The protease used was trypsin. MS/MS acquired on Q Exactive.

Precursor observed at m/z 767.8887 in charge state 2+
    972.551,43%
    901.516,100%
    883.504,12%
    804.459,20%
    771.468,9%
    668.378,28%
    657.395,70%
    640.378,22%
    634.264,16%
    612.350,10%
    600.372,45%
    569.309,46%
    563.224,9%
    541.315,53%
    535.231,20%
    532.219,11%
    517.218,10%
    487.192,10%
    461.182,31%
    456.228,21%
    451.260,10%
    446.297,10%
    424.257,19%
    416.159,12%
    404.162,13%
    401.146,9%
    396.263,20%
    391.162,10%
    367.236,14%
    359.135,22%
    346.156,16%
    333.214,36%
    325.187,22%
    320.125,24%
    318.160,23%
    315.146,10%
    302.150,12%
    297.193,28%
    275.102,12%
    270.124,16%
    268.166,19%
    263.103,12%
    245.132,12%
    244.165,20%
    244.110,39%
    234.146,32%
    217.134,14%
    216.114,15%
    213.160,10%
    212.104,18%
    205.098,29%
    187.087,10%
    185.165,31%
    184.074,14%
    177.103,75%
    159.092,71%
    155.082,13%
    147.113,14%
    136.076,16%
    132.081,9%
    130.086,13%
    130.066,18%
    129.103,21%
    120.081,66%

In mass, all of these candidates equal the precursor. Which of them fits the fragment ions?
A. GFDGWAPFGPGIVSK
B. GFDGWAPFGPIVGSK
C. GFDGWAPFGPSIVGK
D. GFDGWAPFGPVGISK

A

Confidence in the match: confident, 99%
Marked peaks: 120.08 -> F immonium, 129.10 -> y1-H2O, 130.09 -> y1-NH3, 147.11 -> y1, 155.08 -> int. GP, 159.09 -> W immonium, 177.10 -> a2, 185.17 -> int. IV-CO, 187.09 -> b2-H2O, 205.10 -> b2, 212.10 -> int. GPG, 213.16 -> int. IV, 216.11 -> int. GW-CO, 234.15 -> y2, 244.11 -> int. GW, 263.10 -> int. FD, 268.17 -> int. PGI, 302.15 -> int. PFG, 315.15 -> int. GWA, 320.13 -> b3, 325.19 -> int. GPGI, 333.21 -> y3, 359.14 -> b4-H2O, 367.24 -> int. PGIV, 446.30 -> y4, 451.26 -> y9 2+, 456.23 -> int. PFGPG, 535.23 -> a5, 563.22 -> b5, 569.31 -> int. PFGPGI, 600.37 -> y6, 634.26 -> b6, 657.40 -> y7, 804.46 -> y8, 883.50 -> y9-H2O, 901.52 -> y9, 972.55 -> y10